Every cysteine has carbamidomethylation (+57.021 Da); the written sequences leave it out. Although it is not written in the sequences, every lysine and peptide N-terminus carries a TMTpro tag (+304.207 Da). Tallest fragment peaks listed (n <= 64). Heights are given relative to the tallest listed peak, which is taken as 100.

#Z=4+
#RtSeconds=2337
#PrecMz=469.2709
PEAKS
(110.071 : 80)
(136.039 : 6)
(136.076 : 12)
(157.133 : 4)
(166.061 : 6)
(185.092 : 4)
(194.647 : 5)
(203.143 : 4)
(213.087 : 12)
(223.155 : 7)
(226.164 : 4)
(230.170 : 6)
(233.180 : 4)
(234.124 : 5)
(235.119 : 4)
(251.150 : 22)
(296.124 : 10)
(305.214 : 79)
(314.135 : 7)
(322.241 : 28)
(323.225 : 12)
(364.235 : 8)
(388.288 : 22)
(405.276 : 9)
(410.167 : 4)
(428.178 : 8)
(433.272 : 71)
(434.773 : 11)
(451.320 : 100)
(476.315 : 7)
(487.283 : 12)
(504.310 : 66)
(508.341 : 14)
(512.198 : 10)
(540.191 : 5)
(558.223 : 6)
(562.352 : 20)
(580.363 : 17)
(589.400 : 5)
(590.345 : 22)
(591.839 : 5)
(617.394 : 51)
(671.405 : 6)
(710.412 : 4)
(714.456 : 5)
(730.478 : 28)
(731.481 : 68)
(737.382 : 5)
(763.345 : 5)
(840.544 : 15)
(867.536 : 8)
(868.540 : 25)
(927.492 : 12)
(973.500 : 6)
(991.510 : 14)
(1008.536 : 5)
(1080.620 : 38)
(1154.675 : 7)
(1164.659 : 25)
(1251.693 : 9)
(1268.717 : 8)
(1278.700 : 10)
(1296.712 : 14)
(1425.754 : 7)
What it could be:
  QAILHPDTNEK	near certain
PTMs: only the fixed ones; Chemical formula: C70[13C]14H138N18[15N]4O25; Monoisotopic mass: 1873.0555 Da; Precursor error: -0.5 ppm; Intensity explained: 57%; Backbone bonds with an ion: 7 of 10; Protein: Sideroflexin-5 (Sfxn5, Q8CFD0); Residues the ladder does not order: P6-N9
Fragment annotation:
451.320  y1+
226.164  y1++
580.363  y2+
433.272  b1+
504.310  b2+
617.394  b3+
730.478  b4+
867.536  b5+
562.352  y2-H2O+
487.283  b2-NH3+
405.276  a1+
476.315  a2+
589.400  a3+
185.092  int PD-CO
213.087  int PD
223.155  int LH-CO
235.119  int HP
251.150  int LH
296.124  int PDT-H2O
314.135  int PDT
364.235  int ILH
428.178  int PDTN
110.071  immonium H
305.214  cleaved tag

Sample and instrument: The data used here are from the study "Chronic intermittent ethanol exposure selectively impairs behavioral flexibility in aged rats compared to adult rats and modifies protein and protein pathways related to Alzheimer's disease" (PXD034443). Sample from Rattus norvegicus. Experimental condition: material: hippocampus; time: aged (70 weeks old at start); tmt mix: ethanol gavage and water gavage rats; fraction: 1. The digesting enzyme was trypsin. What were the spectra measured on? Q Exactive HF.